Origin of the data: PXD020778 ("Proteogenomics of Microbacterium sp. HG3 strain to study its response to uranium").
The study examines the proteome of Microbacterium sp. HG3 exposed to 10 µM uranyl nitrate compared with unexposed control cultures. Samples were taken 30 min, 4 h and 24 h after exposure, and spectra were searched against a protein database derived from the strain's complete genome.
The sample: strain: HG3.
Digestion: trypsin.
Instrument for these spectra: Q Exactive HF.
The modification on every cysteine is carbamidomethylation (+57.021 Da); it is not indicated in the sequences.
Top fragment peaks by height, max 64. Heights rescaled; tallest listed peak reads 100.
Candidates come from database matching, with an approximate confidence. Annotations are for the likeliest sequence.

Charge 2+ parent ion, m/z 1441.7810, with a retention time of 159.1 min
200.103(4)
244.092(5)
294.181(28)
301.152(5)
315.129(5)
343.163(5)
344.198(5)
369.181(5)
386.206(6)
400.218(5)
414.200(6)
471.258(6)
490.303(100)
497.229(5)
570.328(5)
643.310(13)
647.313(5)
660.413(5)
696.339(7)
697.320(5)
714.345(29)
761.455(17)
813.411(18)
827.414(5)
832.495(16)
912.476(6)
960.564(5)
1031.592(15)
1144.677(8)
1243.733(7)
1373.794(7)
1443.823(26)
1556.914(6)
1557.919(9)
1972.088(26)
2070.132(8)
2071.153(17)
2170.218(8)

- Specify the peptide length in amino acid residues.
  Its length is 29 residues.

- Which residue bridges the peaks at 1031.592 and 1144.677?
  Spacing 113.085 -> leucine or isoleucine (L/I), residue mass 113.084.

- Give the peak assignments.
  294.181 y2+ +FK
490.303 y4+ +PV
660.413 y6+ +GI
761.455 y7+ +T
832.495 y8+ +A
960.564 y9+ +Q
1031.592 y10+ +A
1144.677 y11+ +L
1243.733 y12+ +V
1443.823 y14+ +AE
1556.914 y15+ +I
2070.132 y20+
244.092 b3+ +AGD
343.163 b4+ +V
414.200 b5+ +A
643.310 b7+ +TQ
714.345 b8+ +A
813.411 b9+ +V
912.476 b10+ +V
497.229 b6-H2O+
696.339 b8-H2O+
697.320 b8-NH3+
386.206 a5+
200.103 internal QA
301.152 internal ATQ
344.198 internal PVF
400.218 internal VATQ
1557.919 y15+ M+1

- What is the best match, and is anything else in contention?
  AGDVATQAVVDEGLIAEVLAQATGIPVFK
How sure: 0.99

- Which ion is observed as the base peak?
  Assignment for m/z 490.303: y4+, i.e. the last 4 residues (PVFK), charge 1+.

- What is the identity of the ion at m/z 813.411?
  At m/z 813.411: b9+, corresponding to the first 9 residues (AGDVATQAV), charge 1+.

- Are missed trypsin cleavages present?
  Missed cleavages: none.